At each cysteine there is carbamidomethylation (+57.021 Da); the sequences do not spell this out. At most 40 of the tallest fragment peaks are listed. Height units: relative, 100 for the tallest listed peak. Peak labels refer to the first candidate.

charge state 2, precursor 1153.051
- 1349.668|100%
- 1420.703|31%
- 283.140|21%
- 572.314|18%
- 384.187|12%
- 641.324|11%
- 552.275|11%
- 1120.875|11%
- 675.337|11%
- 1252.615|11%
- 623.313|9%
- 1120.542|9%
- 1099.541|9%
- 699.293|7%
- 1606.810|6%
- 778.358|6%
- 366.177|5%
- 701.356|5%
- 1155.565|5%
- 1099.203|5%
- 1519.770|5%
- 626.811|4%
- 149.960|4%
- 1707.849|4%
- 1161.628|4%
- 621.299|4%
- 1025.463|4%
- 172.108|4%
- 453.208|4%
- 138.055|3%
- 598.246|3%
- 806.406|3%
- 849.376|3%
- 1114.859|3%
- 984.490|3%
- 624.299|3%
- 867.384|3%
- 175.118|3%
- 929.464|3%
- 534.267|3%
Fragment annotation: 175.118 (y1+ +R), 572.314 (y6+), 701.356 (y7+ +E), 929.464 (y9+ +EV), 1155.565 (y11+ +PE), 1252.615 (y12+ +P), 626.811 (y12++), 1349.668 (y13+ +P), 675.337 (y13++), 1420.703 (y14+ +A), 1519.770 (y15+ +V), 1606.810 (y16+ +S), 1707.849 (y17+ +T), 598.246 (b6+), 699.293 (b7+ +T), 867.384 (b9-H2O+), 283.140 (int PGQ), 384.187 (int PGQT)
Rank 1: (+42.01)-SGEPGQTSVAPPPEEVEPGSGVR
How sure: 99%
Alternative assignments: none close
Formula: C97H153N27O38
Explained intensity: 68%
Protein's organism: Homo sapiens

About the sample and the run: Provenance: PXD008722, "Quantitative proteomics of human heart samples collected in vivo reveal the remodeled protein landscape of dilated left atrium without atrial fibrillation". Origin (species): Homo sapiens. Conditions of this sample: material: right atrium biopsy; clinical group: mitral valve regurgitation; fraction: 10. The peptides come from proteins digested with trypsin. Instrument: Q Exactive (fragmentation by HCD).